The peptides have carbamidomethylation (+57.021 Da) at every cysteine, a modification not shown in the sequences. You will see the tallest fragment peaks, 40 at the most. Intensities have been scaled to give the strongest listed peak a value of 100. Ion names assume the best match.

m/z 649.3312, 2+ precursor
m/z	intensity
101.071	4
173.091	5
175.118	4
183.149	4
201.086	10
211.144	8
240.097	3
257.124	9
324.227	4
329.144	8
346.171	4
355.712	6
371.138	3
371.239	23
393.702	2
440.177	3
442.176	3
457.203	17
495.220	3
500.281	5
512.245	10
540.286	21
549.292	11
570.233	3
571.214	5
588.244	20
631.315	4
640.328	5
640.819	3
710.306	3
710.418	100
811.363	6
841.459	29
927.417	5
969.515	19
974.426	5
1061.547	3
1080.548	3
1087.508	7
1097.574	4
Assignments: y6 = 710.42, y7 = 841.46, y3 = 371.24, y9-18^2+ = 540.29, b5 = 588.24, y8 = 969.52, b4 = 457.20, y9^2+ = 549.29, b2 = 201.09, int QQ = 257.12, b3 = 329.14, int PL = 211.14, y6^2+ = 355.71, y4 = 500.28, a2 = 173.09, b5-17 = 571.21, precursor-18^2+ = 640.33, b8 = 927.42, int PL-28 = 183.15, y9 = 1097.57, imm. Q = 101.07, y1 = 175.12, precursor-17^2+ = 640.82, y9-17 = 1080.55, b5-18 = 570.23, b4-17 = 440.18
Proposed peptide: AEQQMPLEPVR
Estimated probability: 0.99
Formula: C55H92N16O18S
Calculated monoisotopic mass: 1296.6496 Da
Precursor error: -1.4 ppm
Bonds covered: 7 of 10
Observed mass: 1296.648 Da
Order not fixed by the main ion series: A1-E2, P6-L7, P9-V10

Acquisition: Conditions of this sample: run type: standard. Fragmentation technique: HCD. Origin: chemical peptide synthesis.